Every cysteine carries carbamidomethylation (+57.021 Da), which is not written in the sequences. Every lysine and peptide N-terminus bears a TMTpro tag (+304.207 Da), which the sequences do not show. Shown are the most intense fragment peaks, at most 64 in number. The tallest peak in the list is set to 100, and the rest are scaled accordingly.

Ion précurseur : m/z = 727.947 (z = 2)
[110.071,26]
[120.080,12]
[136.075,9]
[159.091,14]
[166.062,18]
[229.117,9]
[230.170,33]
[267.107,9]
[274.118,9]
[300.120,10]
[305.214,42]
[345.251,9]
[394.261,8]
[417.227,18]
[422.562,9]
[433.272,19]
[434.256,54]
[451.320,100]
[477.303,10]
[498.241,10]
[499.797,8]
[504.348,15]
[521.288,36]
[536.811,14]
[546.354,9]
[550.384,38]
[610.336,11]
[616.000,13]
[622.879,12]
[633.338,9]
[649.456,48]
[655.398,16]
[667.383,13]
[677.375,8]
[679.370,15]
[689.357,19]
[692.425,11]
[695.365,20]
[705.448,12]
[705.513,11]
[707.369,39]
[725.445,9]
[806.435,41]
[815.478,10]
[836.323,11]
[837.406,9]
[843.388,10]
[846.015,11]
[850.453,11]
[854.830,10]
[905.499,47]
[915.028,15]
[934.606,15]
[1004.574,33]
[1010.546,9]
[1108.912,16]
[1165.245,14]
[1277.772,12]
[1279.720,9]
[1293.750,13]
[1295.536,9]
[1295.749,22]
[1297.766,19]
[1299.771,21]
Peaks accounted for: 451.32 -> y1 | 550.38 -> y2 | 649.46 -> y3 | 934.61 -> y5 | 434.26 -> b1 | 521.29 -> b2 | 707.37 -> b3 | 806.44 -> b4 | 905.50 -> b5 | 1004.57 -> b6 | 689.36 -> b3-H2O | 679.37 -> a3 | 274.12 -> internal SW | 159.09 -> immonium W | 305.21 -> tag ion
Peptide candidates:
1) ESWVVVK	near certain
Calculated monoisotopic mass: 1453.8790 Da; Share of listed intensity explained: 47%; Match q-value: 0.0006; Source protein: RUS family member 1 (RUSF1, Q96GQ5); Protein positions: 415-421; Taxon: Homo sapiens; Measured neutral mass: 1453.879 Da; Order not fixed by the main ion series: none

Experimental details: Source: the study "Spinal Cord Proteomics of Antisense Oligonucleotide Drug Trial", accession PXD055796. Sample from Homo sapiens. The sample: run type: fraction series; material: spinal cord tissue; extract: high-pH reversed-phase peptide fraction; fraction: 05. Cleavage enzyme: trypsin. How were the spectra acquired? On Orbitrap Astral, using HCD.